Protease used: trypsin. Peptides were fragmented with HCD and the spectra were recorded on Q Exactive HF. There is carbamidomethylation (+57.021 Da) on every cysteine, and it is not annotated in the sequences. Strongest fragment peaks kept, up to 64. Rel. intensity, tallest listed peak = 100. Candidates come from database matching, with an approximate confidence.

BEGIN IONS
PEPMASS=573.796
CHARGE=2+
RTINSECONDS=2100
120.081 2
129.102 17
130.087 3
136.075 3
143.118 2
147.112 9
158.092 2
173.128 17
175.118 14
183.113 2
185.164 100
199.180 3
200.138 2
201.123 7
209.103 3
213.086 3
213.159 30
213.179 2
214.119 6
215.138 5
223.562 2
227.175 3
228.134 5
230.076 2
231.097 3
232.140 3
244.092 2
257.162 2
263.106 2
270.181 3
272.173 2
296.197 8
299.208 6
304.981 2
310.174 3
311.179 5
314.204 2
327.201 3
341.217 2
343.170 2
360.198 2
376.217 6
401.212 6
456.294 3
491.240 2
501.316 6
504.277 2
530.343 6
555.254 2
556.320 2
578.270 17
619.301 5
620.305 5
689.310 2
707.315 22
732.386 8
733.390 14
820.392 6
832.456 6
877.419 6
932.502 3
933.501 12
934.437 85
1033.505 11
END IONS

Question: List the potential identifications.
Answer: IVGGIESMQGR
Probability: 0.99
Also possible: nothing close

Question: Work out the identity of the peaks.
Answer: y1 = 175.118, y2 = 232.140, y3 = 360.198, y4 = 491.240, y5 = 578.270, y6 = 707.315, y7 = 820.392, y8 = 877.419, y9 = 934.437, y10 = 1033.505, b2 = 213.159, b3 = 270.181, b4 = 327.201, y1-17 = 158.092, y3-17 = 343.170, a2 = 185.164, a4 = 299.208, internal VGG = 214.119, internal GGI = 228.134

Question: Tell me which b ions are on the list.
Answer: b2, b3 and b4.

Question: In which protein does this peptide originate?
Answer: Serine protease 41 (Prss41, Q920S2), residues 53 to 63.